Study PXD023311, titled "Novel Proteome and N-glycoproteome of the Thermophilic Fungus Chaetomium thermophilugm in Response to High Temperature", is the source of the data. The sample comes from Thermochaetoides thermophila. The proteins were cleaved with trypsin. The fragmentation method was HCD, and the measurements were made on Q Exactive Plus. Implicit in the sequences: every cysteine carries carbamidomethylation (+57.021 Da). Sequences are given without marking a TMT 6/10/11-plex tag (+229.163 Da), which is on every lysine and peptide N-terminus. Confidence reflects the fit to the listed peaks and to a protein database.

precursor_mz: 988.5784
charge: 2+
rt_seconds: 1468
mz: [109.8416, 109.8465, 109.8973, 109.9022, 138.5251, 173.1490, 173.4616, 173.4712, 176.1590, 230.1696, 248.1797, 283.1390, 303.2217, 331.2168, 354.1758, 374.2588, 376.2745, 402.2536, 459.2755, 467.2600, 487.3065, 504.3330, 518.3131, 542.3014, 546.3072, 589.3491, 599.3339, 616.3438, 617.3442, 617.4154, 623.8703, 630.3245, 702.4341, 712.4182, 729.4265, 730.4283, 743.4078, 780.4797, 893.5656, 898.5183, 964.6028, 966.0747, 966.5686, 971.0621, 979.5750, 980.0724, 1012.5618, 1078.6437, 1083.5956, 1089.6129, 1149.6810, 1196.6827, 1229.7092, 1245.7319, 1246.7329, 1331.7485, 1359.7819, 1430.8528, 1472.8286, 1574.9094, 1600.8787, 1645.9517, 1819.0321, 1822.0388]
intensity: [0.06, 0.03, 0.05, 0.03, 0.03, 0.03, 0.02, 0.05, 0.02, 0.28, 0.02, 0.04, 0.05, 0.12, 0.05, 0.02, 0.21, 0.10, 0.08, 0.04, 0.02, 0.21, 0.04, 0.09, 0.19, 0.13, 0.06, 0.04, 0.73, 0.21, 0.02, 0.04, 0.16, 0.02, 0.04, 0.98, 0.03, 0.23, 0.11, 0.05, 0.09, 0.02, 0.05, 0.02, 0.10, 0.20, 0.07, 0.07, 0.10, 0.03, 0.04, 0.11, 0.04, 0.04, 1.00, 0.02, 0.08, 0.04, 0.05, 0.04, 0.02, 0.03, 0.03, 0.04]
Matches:
  TAGSAIPANALYLQK: 0.99
Mods: only the fixed ones
Calculated mass: 1975.1508 Da
Share of listed intensity explained: 88%
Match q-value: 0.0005
Protein match: Mannose-1-phosphate guanyltransferase (CTHT_0063970, G0SEJ5)
Species: Chaetomium thermophilum
Measured neutral mass: 1975.142 Da
Peak annotations:
y(9)	1246.7329
b(6)	730.4283
b(5)	617.3442
intact tag	230.1696
y(4)	780.4797
y(1)	376.2745
y(2)	504.3330
y(3)	617.4154
parent-NH3++	980.0724
b(4)	546.3072
a(6)	702.4341
a(5)	589.3491
b(1)	331.2168
y(5)	893.5656
b(11)	1196.6827
parent-H2O++	979.5750
b(10)	1083.5956
b(2)	402.2536
y(6)	964.6028
b(3)	459.2755
b(9)	1012.5618
y(7)	1078.6437
b(5)-H2O	599.3339
b(13)	1472.8286
int. PANA	354.1758
a(1)	303.2217
b(8)	898.5183
y(9)-NH3	1229.7092
int. PANAL	467.2600
int. PAN	283.1390
y(8)	1149.6810
y(11)	1430.8528
int. PANALY	630.3245
a(4)	518.3131
y(13)	1574.9094
y(14)	1645.9517
y(2)-NH3	487.3065
a(2)	374.2588
b(6)-H2O	712.4182
b(14)	1600.8787
y(9)++	623.8703